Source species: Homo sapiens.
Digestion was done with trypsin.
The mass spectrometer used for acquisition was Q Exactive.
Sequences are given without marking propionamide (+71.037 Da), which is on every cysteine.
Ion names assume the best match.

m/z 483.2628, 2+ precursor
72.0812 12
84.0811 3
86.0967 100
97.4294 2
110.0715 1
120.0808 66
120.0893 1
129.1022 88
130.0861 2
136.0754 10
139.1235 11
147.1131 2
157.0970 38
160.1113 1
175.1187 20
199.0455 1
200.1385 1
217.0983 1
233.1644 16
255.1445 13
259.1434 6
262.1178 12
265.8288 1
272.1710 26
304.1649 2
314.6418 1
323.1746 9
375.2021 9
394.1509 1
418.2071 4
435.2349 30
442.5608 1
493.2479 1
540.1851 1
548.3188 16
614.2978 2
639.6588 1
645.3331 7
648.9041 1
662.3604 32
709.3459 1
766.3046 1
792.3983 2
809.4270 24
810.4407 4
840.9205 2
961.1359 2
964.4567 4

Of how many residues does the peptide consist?
Peptide length = 7 residues.

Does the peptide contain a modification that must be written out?
Affirmative: carbamylation on the N-terminus.

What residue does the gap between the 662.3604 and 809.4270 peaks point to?
Delta = 147.0666; match: phenylalanine (F) (residue mass 147.0684).

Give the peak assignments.
175.12 is y1 +R | 272.17 is y2 +P | 435.23 is y3 +Y | 548.32 is y4 +L | 662.36 is y5 +N | 809.43 is y6 +F | 157.10 is b1 +[+43.0058]-I | 304.16 is b2 +F | 418.21 is b3 +N | 255.14 is y2-NH3 | 645.33 is y5-NH3 | 323.17 is y5-NH3²⁺ | 792.40 is y6-NH3 | 129.10 is a1 | 262.12 is FN internal | 375.20 is FNL internal | 86.10 is L/I immonium | 120.08 is F immonium | 136.08 is Y immonium

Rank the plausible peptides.
[+43.0058]-IFNLYPR, fairly confident, 90%

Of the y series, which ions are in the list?
y1, y2, y3, y4, y5 and y6.

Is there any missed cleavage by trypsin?
None were missed.